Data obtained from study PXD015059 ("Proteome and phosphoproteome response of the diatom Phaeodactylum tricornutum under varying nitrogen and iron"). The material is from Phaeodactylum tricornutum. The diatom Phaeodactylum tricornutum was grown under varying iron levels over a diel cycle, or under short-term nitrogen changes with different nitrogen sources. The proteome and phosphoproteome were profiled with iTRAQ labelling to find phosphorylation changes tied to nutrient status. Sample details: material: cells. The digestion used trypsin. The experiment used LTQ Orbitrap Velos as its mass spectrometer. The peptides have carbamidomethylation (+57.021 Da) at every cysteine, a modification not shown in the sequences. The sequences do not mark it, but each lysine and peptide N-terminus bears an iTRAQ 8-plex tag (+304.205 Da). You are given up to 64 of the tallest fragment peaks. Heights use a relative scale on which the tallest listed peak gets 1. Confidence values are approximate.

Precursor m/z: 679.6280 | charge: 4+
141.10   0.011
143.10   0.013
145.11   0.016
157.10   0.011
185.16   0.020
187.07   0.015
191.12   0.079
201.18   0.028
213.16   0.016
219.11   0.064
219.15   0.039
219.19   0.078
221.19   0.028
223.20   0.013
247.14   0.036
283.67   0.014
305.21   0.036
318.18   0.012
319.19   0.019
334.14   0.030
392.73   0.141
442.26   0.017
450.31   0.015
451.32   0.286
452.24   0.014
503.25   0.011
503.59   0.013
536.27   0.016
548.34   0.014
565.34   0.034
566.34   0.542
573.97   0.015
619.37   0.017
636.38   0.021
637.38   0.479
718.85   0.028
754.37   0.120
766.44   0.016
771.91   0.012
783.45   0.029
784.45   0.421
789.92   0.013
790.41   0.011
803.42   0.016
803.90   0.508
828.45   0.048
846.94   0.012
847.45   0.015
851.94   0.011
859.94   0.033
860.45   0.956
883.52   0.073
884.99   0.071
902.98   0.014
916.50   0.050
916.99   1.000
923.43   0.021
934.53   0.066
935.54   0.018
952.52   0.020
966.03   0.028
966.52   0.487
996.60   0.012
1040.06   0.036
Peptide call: M[+15.9949]LNEDELRDAVLLVFAN[+0.9840]K
Match confidence: 0.99
Chemical formula: C106[13C]14H199N29[15N]2O37S; Share of listed intensity explained: 88%; Bonds covered: 11 of 17; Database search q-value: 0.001; Protein: ADP-ribosylation factor (Arf1, B7FR50); Position in protein: 110-127; Order taken from the database: L2-D5, E6-D9
Ion assignments:
451.32  y1
566.34  y2
283.67  y2++
637.38  y3
319.19  y3++
784.45  y4
392.73  y4++
883.52  y5
442.26  y5++
996.60  y6
452.24  b1
923.43  b5
718.85  b9++
754.37  b10++
803.90  b11++
860.45  b12++
916.99  b13++
966.52  b14++
1040.06  b15++
548.34  y2-H2O
619.37  y3-H2O
766.44  y4-H2O
790.41  b4-H2O
851.94  b12-NH3++
185.16  int(VL-CO)
187.07  int(DA)
191.12  int(FA-CO)
213.16  int(VL)
219.11  int(FA)
219.15  int(VF-CO)
247.14  int(VF)
318.18  int(VFA)
334.14  int(FAN[+0.9840])
305.21  tag ion